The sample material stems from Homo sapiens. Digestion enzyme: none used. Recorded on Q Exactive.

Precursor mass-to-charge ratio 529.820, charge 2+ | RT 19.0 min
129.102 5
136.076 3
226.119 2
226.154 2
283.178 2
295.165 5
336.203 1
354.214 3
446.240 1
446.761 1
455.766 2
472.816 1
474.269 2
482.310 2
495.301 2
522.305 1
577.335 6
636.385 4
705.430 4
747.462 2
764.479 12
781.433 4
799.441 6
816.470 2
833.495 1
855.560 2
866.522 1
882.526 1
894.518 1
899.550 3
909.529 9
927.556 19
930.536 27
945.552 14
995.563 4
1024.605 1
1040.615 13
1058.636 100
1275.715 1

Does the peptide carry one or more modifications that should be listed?
None.

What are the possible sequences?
{"KPQKPGKYI": "very strong"}

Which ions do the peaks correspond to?
y2 = 295.17, y5 = 577.34, y6 = 705.43, y7 = 833.50, y8 = 930.54, b2 = 226.15, b3 = 354.21, b4 = 482.31, b6 = 636.39, b7 = 764.48, y7-NH3 = 816.47, b3-H2O = 336.20, b8-H2O = 909.53, b8-NH3^2+ = 455.77, p = 1058.64, int(KPG) = 283.18, int(PGKY) = 446.24, immonium Y = 136.08

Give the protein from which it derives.
Transcription factor HIVEP3 (HIVEP3, Q5T1R4), residues 185 to 193.